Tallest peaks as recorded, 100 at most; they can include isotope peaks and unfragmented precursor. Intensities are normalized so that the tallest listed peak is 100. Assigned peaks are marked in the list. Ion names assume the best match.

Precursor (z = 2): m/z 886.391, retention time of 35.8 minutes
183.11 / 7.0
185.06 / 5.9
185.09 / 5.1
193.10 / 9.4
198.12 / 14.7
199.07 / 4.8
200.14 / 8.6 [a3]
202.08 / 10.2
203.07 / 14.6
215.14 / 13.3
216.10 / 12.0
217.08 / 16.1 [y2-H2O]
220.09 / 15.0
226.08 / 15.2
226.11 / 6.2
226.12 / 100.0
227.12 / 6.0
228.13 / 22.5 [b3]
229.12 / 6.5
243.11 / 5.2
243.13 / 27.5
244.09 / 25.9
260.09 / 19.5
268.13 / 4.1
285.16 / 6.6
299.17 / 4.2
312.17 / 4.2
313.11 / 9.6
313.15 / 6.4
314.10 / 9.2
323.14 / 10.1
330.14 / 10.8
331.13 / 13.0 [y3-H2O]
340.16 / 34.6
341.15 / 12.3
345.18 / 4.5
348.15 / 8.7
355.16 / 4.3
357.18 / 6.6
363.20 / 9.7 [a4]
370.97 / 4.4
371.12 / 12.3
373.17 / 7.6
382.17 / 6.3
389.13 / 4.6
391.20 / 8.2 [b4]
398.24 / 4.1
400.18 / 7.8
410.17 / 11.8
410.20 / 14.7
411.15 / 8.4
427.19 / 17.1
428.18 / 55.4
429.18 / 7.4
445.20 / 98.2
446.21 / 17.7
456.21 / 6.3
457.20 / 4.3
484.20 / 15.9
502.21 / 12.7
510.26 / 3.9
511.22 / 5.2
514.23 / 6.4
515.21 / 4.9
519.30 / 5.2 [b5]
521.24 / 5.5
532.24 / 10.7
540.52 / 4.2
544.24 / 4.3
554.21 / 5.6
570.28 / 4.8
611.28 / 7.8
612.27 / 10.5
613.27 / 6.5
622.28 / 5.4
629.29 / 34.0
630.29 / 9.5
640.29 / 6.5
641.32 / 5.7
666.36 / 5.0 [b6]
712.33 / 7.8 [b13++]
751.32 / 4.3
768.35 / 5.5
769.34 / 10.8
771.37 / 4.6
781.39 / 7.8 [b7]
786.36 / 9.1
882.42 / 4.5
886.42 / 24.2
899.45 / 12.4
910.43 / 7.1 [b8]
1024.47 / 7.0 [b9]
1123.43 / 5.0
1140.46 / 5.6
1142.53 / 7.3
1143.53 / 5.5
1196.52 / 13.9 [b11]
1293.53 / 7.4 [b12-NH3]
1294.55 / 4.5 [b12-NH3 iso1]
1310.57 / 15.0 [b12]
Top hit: GLGYKFDENGDNLNES
ID confidence: 85%
Other contenders: none
Mods: none
Formula: C75H110N20O30
Calculated mass: 1770.7697 Da
Protein's organism: Chlorobaculum tepidum
Stretches of unproven order: G1-G3, G10-D11, N14-S16

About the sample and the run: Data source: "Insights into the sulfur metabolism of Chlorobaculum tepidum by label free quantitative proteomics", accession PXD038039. The sample comes from Chlorobaculum tepidum TLS. Peptides were generated by digestion with trypsin. Fragmentation = HCD.